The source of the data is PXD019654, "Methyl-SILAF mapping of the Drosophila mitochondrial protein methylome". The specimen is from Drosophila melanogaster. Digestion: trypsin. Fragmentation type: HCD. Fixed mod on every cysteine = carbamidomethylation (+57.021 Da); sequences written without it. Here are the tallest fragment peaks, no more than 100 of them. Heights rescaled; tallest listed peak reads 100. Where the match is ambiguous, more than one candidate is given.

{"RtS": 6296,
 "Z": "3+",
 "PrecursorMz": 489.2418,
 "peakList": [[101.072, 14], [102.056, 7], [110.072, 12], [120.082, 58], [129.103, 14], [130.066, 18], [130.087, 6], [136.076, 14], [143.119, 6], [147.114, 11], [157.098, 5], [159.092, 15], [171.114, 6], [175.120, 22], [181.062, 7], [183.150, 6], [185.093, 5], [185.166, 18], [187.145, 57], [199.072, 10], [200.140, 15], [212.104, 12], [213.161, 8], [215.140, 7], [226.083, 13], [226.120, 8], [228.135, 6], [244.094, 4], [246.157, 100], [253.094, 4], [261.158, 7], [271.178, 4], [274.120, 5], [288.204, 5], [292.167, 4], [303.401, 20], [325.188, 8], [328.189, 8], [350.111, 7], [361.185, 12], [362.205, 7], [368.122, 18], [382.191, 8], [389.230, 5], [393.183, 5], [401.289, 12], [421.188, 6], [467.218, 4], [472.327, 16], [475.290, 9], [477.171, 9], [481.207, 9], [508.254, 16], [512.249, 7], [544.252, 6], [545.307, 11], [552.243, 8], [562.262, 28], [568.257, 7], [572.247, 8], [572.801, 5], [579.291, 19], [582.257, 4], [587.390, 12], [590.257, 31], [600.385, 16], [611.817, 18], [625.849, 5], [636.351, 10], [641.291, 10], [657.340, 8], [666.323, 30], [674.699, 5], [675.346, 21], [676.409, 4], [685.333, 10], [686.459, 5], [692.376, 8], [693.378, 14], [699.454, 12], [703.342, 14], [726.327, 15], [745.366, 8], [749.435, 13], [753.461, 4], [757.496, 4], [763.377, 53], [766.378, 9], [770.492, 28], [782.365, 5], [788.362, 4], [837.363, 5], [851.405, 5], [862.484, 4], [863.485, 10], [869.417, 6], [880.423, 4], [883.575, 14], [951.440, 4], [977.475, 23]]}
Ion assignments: none made
Peptide: no confident match